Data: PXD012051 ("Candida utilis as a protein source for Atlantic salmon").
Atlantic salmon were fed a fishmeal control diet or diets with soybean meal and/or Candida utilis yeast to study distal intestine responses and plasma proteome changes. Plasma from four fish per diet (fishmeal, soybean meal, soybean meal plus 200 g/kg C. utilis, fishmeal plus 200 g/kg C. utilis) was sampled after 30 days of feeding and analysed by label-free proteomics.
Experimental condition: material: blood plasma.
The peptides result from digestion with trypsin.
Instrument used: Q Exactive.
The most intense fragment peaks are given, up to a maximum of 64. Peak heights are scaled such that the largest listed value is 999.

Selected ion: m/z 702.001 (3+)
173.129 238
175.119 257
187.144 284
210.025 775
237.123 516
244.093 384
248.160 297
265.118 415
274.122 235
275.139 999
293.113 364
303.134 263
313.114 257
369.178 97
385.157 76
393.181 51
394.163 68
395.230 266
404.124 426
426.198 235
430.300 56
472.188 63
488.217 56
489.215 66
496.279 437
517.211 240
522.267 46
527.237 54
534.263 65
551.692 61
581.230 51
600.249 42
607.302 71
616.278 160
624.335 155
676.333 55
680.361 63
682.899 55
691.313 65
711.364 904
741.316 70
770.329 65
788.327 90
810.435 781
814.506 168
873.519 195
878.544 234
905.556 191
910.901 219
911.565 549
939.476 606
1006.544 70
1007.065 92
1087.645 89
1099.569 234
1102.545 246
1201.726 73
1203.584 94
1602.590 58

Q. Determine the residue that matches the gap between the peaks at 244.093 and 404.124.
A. A residue mass of 160.031, that of cysteine (C) with carbamidomethylation, matches the observed gap of 160.031.

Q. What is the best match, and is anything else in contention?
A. DQC(+57.02)IVDGLTYEVSQTFTK
P(correct): 99%

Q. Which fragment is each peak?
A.
m/z 248.16: y2
m/z 395.23: y3
m/z 496.28: y4
m/z 624.34: y5
m/z 711.36: y6
m/z 810.44: y7
m/z 939.48: y8
m/z 1102.55: y9
m/z 1203.58: y10
m/z 244.09: b2
m/z 404.12: b3
m/z 517.21: b4
m/z 616.28: b5
m/z 788.33: b7
m/z 607.30: y5-NH3
m/z 489.22: a4
m/z 394.16: internal TYE
m/z 488.22: internal C(+57.02)IVD

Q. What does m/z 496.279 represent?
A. The peak at m/z 496.279 is the ion y4, which here means the last 4 residues (TFTK), charge 1+.

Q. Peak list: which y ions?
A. y2, y3, y4, y5, y6, y7, y8, y9 and y10.

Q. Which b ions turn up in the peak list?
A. b2, b3, b4, b5 and b7.